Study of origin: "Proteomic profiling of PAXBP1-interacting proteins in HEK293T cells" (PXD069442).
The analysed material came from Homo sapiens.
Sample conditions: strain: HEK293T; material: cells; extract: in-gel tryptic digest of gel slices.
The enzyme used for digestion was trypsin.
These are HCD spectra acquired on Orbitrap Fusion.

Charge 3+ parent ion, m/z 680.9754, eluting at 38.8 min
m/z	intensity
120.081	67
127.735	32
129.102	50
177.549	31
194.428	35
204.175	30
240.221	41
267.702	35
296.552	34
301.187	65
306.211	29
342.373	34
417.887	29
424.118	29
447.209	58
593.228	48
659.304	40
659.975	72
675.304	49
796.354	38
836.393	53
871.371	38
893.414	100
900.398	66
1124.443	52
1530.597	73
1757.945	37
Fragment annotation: 301.187 y3 +PGK; 659.304 y6 +DNE; 796.354 y7 +H; 893.414 y8 +P; 447.209 y8++; 900.398 b8; 129.102 y1-H2O; 836.393 b8-CH4SO; 675.304 prec-NH3+++; 120.081 imm. F
Candidate peptides:
- [Gln->pyro-Glu]-QM[Oxidation]ARELGDFTPHDNEPGK (prob. 90%)
Modifications: cyclisation to pyroglutamate on the N-terminus and oxidation on M2 | Bond coverage: 5 of 17 | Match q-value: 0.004 | Precursor neutral mass: 2039.904 Da | Order taken from the database: Q1-D8, F9-T10, D13-E15, P16-K18